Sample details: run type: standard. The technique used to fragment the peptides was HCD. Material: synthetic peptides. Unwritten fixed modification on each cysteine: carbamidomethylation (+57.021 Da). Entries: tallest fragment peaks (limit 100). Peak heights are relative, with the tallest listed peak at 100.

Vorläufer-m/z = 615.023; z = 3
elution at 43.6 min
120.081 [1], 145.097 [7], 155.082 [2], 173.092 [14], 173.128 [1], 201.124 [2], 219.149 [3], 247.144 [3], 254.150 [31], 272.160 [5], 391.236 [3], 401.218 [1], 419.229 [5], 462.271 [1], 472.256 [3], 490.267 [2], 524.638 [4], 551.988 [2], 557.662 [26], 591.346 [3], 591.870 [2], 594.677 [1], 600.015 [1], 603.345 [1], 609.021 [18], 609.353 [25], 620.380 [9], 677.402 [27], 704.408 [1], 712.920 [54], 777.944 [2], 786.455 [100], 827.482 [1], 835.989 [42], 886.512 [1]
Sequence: ATVFANGSLLLTQVRPR (firm)
Calculated monoisotopic mass: 1842.0476 Da | Matched intensity: 98% | Bonds covered: 8 of 16 | Measured neutral mass: 1842.047 Da | Residues the ladder does not order: S8-R15, P16-R17
Labelled peaks: 120.081 [imm F] | 145.097 [a2] | 155.082 [b2-H2O] | 173.092 [b2] | 173.128 [internal TV-CO] | 201.124 [internal TV] | 219.149 [internal VF-CO] | 247.144 [internal VF] | 254.150 [b3-H2O] | 272.160 [b3] | 391.236 [a4] | 401.218 [b4-H2O] | 419.229 [b4] | 462.271 [a5] | 472.256 [b5-H2O] | 490.267 [b5] | 524.638 [y14(3+)] | 557.662 [y15(3+)] | 591.346 [y16(3+)] | 591.870 [y10(2+)] | 609.021 [p-H2O(3+)] | 609.353 [p-NH3(3+)] | 620.380 [y11(2+)] | 677.402 [y12(2+)] | 704.408 [y13-NH3(2+)] | 712.920 [y13(2+)] | 786.455 [b15(2+)] | 827.482 [y15-NH3(2+)] | 835.989 [y15(2+)] | 886.512 [y16(2+)]